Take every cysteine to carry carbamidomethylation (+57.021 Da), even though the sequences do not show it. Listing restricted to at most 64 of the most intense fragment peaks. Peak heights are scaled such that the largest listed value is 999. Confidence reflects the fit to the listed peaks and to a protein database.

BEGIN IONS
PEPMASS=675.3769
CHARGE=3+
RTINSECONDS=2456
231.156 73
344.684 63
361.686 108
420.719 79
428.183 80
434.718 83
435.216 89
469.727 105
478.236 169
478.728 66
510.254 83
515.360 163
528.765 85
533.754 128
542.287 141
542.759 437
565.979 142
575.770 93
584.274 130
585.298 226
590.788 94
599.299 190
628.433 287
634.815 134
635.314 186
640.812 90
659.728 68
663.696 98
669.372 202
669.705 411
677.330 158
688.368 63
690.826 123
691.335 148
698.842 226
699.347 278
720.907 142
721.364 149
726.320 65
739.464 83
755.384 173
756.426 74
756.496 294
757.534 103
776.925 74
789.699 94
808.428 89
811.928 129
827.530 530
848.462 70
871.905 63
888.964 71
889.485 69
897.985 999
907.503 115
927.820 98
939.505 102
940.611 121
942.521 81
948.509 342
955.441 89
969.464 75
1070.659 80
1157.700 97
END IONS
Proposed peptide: KTPEQHFSEIAQIIALAK, 99%
Formula: C92H150N24O27 | Calculated mass: 2023.1102 Da | Mass error: -0.7 ppm | Explained intensity: 65% | Backbone bonds with an ion: 13 of 17 | Source protein: 2-isopropylmalate synthase (leuA_1, A0AAC9D0J9) | Protein positions: 108-125 | Observed mass: 2023.109 Da
Fragment ions: y5 (515.360), y6 (628.433), y7 (756.496), y8 (827.530), y9 (940.611), y13++ (720.907), y16++ (897.985), y17++ (948.509), b6 (721.364), b7++ (434.718), b8++ (478.236), b9++ (542.759), b10++ (599.299), b11++ (634.815), b12++ (698.842), b13++ (755.384), b14++ (811.928), b17++ (939.505), y7-NH3 (739.464), y16-NH3++ (889.485), b8-NH3++ (469.727), b9-H2O++ (533.754), b10-NH3++ (590.788), precursor-H2O+++ (669.372), precursor-NH3+++ (669.705), int PEQHFS (726.320), b7++ isotope (435.216), b11++ isotope (635.314), b12++ isotope (699.347)

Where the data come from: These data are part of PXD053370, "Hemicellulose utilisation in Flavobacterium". The analysed material came from Flavobacterium sp. F52. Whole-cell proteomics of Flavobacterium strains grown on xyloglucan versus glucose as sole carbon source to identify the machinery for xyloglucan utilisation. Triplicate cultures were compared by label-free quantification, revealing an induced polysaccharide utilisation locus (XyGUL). Sample details: material: whole cells; medium: minimal A medium with glucose. The proteins were cleaved with trypsin. Instrument: Orbitrap Fusion.